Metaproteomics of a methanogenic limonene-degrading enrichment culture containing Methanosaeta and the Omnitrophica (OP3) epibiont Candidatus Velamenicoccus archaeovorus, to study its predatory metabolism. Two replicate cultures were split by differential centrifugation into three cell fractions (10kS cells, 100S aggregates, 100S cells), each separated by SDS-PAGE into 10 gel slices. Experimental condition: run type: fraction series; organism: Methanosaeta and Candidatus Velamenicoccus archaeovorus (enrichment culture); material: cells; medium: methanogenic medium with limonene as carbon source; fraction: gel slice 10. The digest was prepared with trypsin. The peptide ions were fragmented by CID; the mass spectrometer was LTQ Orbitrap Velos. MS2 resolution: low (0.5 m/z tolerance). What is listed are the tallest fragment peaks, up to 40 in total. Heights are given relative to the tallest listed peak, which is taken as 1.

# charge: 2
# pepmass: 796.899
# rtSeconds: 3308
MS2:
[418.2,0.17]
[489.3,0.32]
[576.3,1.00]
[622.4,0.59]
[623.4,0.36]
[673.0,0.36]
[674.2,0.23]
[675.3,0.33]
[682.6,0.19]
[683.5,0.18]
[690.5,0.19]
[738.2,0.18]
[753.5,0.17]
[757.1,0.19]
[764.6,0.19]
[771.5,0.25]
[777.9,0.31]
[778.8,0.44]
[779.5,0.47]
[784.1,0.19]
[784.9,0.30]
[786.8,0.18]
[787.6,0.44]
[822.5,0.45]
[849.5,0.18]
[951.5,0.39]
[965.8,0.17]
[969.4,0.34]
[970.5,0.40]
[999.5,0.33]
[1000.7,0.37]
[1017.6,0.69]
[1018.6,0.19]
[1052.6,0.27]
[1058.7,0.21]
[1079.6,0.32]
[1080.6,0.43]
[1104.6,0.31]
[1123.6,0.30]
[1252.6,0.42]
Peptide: NLIEATEFVSAQDR (0.99)
Chemical formula: C68H109N19O25
Calculated monoisotopic mass: 1591.7842 Da
Share of listed intensity explained: 41%
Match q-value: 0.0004
Neutral mass: 1591.783 Da
What each peak is: y3 418.2 | y4 489.3 | y5 576.3 | y6 675.3 | b7-H2O 753.5 | b7 771.5 | y7 822.5 | y8 951.5 | b9 1017.6 | b9 isotope 1018.6 | y9 1052.6 | b10 1104.6 | y10 1123.6 | y11 1252.6